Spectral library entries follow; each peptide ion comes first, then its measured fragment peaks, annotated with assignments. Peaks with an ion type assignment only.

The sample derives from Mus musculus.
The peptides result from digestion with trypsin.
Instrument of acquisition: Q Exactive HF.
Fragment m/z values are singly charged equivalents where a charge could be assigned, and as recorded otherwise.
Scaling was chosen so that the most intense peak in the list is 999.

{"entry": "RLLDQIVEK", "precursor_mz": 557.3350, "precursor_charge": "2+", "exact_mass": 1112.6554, "masses": [147.113,258.145,276.156,370.226,375.223,498.304,626.363,711.452,739.448,810.520,838.514,939.562,967.559,1113.663], "heights": [99,94,87,21,79,99,149,46,233,73,185,12,150,999], "annotation": ["y1","y2-H2O","y2","b6²⁺","y3","b4","b5","a6","b6","a7","b7","a8","b8","prec"]}
ID confidence: 0.99

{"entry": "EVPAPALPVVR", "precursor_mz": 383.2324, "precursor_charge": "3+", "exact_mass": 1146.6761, "masses": [141.102,169.097,169.134,175.119,197.128,201.123,229.119,235.658,240.134,257.161,266.150,274.187,282.181,308.160,337.187,373.256,379.198,397.208,450.270,453.282,470.309,476.254,494.263,565.298,583.393,654.430,751.482], "heights": [112,254,74,159,20,185,57,315,22,47,63,92,36,31,354,169,67,65,21,19,999,14,15,18,79,51,235], "annotation": ["int(PA-CO)","int(PA)","int(VP-CO)","y1","int(VP)","a2","b2","y4²⁺","int(APA)","y2-NH3","int(PAP)","y2","int(PAL)","b3-H2O","int(PAPA)","y3","b4-H2O","b4","int(PAPAL)","y4-NH3","y4","b5-H2O","b5","b6","y5","y6","y7"]}
ID confidence: 0.99

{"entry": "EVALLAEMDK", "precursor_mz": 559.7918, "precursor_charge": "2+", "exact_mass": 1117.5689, "masses": [143.118,147.113,157.134,171.113,173.092,185.129,199.181,201.087,201.124,211.108,227.176,229.119,244.129,262.140,282.145,298.213,300.156,314.171,385.244,393.181,395.229,413.240,427.255,447.155,504.212,522.224,593.261,706.345,819.429,890.467], "heights": [40,90,99,51,19,101,50,66,694,79,49,220,16,178,191,60,174,110,12,270,158,32,12,50,74,190,807,999,358,692], "annotation": ["int(VA-CO)","y1","int(AL-CO)","int(VA)","int(AE-CO)","int(AL)","int(LL-CO)","int(AE)","a2","b2-H2O","int(LL)","b2","y2-H2O","y2","b3-H2O","int(ALL)","b3","int(LAE)","a4","y3","b4-H2O","b4","int(LLAE)","int(AEMD)","y4-H2O","y4","y5","y6","y7","y8"]}
ID confidence: 0.99

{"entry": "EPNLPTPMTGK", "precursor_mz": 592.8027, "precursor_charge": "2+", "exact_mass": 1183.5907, "masses": [147.113,199.108,200.140,204.135,209.092,212.104,227.102,228.135,305.182,323.135,325.188,330.148,341.145,366.191,436.220,533.276,634.324,713.364,731.377], "heights": [56,22,386,21,57,19,19,77,97,999,22,28,20,17,46,401,69,82,750], "annotation": ["y1","a2","int(NL-CO)","y2","b2-H2O","int(PN)","b2","int(NL)","y3","b3-H2O","int(PNL)","int(TPM)","b3","y7²⁺","y4","y5","y6","y7-H2O","y7"]}
ID confidence: 0.99